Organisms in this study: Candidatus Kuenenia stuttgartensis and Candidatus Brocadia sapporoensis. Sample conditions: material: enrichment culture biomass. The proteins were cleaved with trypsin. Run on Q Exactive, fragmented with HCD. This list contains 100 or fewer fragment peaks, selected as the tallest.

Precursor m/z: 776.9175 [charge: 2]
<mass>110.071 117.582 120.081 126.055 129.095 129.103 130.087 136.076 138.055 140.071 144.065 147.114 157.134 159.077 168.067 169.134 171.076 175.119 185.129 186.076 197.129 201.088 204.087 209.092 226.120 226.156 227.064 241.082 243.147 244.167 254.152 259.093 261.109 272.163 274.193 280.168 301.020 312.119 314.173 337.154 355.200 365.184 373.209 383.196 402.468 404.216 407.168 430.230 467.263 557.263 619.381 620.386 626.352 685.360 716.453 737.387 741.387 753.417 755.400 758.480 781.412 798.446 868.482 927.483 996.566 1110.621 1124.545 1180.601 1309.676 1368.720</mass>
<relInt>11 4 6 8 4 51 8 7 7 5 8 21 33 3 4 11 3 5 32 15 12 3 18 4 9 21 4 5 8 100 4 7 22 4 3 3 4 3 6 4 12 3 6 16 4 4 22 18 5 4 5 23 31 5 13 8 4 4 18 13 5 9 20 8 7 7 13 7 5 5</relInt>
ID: ALEENKIEPVGEPK
Reliability: 99%
Modified residues: none; Calculated mass: 1551.8144 Da; Error: +3.9 ppm; Explained intensity: 64%; Source protein: Trigger factor (tig, Q1PW16); Protein positions: 78-91; Protein's organism: Kuenenia stuttgartiensis; Neutral mass: 1551.820 Da; Order not shown by the fragments: P9-V10
Fragment matches:
129.103  y1-H2O
130.087  y1-NH3
147.114  y1
157.134  a2
169.134  int PV-CO
185.129  b2
197.129  int PV
226.156  y2-H2O
241.082  int EE-H2O
243.147  int NK
244.167  y2
254.152  int PVG
259.093  int EE
314.173  b3
355.200  y3-H2O
373.209  y3
383.196  int EPVG
430.230  y4
557.263  b5
626.352  y6
685.360  b6
737.387  y7-H2O
741.387  y13(2+)
755.400  y7
781.412  b7-NH3
798.446  b7
868.482  y8
927.483  b8
996.566  y9
1110.621  y10
1309.676  b12
1368.720  y12